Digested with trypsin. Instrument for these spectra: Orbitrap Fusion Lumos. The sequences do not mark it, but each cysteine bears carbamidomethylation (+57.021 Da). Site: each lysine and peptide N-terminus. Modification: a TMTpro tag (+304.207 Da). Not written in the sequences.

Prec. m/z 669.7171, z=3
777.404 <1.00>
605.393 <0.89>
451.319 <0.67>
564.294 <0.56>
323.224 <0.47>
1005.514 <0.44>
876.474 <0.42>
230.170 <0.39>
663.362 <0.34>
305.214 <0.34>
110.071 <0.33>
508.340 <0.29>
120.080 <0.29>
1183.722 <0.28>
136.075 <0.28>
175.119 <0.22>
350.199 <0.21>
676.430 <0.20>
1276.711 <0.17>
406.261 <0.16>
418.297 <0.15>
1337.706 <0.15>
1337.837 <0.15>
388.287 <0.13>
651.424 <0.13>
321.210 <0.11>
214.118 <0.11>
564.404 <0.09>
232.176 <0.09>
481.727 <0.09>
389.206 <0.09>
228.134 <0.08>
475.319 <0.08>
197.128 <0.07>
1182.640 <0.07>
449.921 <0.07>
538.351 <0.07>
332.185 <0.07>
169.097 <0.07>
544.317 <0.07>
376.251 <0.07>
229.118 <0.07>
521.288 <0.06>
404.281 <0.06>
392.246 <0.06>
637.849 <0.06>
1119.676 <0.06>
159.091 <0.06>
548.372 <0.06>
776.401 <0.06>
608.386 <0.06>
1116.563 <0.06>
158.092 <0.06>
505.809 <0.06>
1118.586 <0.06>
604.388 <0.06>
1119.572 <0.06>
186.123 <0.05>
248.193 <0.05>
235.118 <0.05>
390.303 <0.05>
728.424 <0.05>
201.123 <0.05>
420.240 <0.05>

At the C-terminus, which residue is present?
K, lysine.

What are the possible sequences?
1. SGDVNVEINVAPGK: confident, 99%

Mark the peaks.
AP internal 169.097
VN-CO internal 186.123
VE-CO internal 201.123
VN internal 214.118
IN internal 228.134
VE internal 229.118
whole tag 305.214
b1 392.246
y1 451.319
y2 508.340
b3 564.294
y3 605.393
b4 663.362
y4 676.430
b5 777.404
b6 876.474
b7 1005.514

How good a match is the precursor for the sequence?
Compared with the calculated m/z (669.7171), the error amounts to +0.1 ppm.

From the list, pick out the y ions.
y1, y2, y3 and y4.

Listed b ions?
b1, b3, b4, b5, b6 and b7.

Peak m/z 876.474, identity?
m/z 876.474 represents b6, namely the first 6 residues (SGDVNV), charge 1+.